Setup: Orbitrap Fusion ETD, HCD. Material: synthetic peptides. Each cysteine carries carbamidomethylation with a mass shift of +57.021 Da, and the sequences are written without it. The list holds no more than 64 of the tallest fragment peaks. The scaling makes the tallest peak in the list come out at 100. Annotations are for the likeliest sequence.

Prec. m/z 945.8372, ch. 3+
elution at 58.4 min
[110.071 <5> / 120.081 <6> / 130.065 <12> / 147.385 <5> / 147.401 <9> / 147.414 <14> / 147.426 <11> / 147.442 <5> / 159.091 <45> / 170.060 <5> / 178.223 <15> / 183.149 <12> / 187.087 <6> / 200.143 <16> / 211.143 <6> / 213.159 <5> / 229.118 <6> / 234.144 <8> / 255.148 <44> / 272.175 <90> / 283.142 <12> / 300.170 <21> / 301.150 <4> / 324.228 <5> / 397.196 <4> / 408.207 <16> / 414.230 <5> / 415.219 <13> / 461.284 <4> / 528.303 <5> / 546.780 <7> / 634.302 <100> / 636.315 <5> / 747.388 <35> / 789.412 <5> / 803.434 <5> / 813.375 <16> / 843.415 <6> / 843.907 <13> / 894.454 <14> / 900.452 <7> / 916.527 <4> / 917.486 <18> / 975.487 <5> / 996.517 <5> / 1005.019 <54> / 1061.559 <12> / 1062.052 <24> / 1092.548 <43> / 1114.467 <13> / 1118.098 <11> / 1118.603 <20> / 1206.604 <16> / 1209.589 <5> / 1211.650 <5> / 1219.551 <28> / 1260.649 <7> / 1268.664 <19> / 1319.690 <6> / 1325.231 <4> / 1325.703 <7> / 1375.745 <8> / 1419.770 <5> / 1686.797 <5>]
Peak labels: 234.144 y2 +SK, 408.207 y4 +SS, 634.302 y6 +PE, 747.388 y7 +L, 894.454 y8 +F, 1092.548 y10 +PT, 546.780 y10 2+, 1206.604 y11 +N, 1319.690 y12 +L, 1686.797 y15 +HN(deam)D, 843.907 y15 2+, 900.452 y16 2+ +L, 1062.052 y19 2+ +LPL, 1118.603 y20 2+ +L, 1211.650 y22 2+ +SV, 1268.664 y23 2+ +N, 1325.231 y24 2+ +L, 300.170 b2 +WL, 996.517 y18-H2O 2+, 272.175 a2, 183.149 int. LP-CO, 211.143 int. LP, 213.159 int. VL, 229.118 int. DL, 283.142 int. NSV-H2O, 301.150 int. NSV, 324.228 int. LLP, 414.230 int. LNSV, 461.284 int. PLLH, 110.071 imm H, 120.081 imm F, 159.091 imm W
First choice: WLNSVLLPLLHN(deam)DLNPTFLPESSSK - favoured; else WLN(deam)SVLLPLLHNDLNPTFLPESSSK - outside chance
Observed mass: 2834.490 Da